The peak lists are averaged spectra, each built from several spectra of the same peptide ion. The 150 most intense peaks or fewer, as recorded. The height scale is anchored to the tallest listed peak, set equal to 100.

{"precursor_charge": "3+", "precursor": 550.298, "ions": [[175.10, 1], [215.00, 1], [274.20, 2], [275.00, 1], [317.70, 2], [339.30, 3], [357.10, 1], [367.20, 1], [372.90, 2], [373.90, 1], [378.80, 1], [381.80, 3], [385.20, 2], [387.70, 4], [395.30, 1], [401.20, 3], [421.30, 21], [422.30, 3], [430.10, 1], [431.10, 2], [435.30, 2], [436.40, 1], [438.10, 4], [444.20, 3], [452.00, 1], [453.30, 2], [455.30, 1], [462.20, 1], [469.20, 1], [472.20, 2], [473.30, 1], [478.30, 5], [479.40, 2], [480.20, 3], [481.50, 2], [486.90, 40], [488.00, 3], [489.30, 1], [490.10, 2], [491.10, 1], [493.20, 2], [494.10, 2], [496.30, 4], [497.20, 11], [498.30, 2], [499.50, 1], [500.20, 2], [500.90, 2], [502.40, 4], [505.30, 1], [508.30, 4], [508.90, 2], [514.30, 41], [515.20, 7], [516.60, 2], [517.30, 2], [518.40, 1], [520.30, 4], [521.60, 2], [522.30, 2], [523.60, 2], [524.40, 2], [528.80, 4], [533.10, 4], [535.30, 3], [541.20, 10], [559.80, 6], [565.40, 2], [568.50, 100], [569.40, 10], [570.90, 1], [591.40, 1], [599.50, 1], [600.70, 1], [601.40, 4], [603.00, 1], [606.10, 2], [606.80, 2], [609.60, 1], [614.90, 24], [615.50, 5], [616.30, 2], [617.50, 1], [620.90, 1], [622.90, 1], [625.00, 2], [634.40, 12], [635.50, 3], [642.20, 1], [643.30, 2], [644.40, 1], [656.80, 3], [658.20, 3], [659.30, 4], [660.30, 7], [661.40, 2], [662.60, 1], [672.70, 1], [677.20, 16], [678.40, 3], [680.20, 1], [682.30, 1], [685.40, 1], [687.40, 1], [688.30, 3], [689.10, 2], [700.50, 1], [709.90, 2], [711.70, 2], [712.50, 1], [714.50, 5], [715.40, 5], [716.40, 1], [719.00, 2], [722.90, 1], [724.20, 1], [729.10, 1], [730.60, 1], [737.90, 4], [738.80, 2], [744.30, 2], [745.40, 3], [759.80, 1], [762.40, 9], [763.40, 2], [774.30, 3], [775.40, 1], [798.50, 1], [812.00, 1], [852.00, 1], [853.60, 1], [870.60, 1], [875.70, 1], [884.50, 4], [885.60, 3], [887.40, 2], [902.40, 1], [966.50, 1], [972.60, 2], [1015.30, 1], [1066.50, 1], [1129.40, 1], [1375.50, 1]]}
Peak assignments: y3 +FVR at 421.30 | y4 +V at 520.30 | y5 +N at 634.40 | y6 +Q at 762.40 | y6++ at 381.80 | y8++ +PL at 486.90 | y9++ +Y at 568.50 | b4 at 401.20 | b5 +I at 514.30 | b6 +Y at 677.20 | b7 +P at 774.30 | b7++ at 387.70 | b8 +L at 887.40 | b8++ at 444.20 | b9++ +Q at 508.30 | b11++ +NV at 614.90 | b13++ +FV at 737.90 | y4-H2O at 502.40 | y6-NH3 at 745.40 | b5-H2O at 496.30 | b5-NH3 at 497.20 | b6-H2O at 659.30 | b6-NH3 at 660.30 | y3 isotope at 422.30 | b5-NH3 isotope at 498.30 | b5 isotope at 515.20 | y5 isotope at 635.50 | b6-NH3 isotope at 661.40 | y6 isotope at 763.40 | b7 isotope at 775.40
Leading candidate: ATNNIYPLQNVFVR - 99%
Chemical formula: C75H117N21O21; Calculated monoisotopic mass: 1647.8733 Da; Cleavages seen: 9 of 13; Organism: Schizosaccharomyces pombe

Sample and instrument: Origin (species): Schizosaccharomyces pombe. Precursors were fragmented using CID. Fragment masses are of low resolution, good to about 0.5 m/z.